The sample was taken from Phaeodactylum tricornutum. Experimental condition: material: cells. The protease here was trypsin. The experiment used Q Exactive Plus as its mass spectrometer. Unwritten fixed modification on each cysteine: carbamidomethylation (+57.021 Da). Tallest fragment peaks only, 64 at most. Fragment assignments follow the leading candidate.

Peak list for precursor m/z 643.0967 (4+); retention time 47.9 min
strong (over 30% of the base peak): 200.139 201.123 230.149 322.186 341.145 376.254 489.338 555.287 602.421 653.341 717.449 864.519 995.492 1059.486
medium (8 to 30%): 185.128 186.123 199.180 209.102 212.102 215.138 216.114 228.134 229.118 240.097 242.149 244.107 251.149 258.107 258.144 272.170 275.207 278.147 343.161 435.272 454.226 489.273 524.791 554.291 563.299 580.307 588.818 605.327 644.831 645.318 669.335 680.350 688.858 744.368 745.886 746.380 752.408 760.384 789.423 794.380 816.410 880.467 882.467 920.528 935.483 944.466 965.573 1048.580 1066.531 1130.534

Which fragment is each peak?
717.449: y6, 864.519: y7, 322.186: b3, 201.123: internal DL-CO, 376.254: y3, 602.421: y5, 230.149: internal TK, 995.492: y17-NH3^2+, 489.338: y4, 653.341: b11^2+, 275.207: y2, 965.573: y8, 588.818: b10^2+, 240.097: internal EQ-H2O, 258.107: internal EQ, 229.118: internal DL, 688.858: b12^2+, 185.128: b2, 580.307: b10-NH3^2+, 435.272: b4, 1048.580: b9, 251.149: internal HL, 794.380: b14-NH3^2+, 644.831: b11-NH3^2+, 680.350: b12-NH3^2+, 489.273: internal FDLL, 745.886: b13^2+, 524.791: b9^2+, 215.138: internal LT, 209.102: internal AH

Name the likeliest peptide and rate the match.
IAHLKDLEQQEANNTFDLLTKK (firm)

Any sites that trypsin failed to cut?
The number of missed sites is 2: after K5 and K21.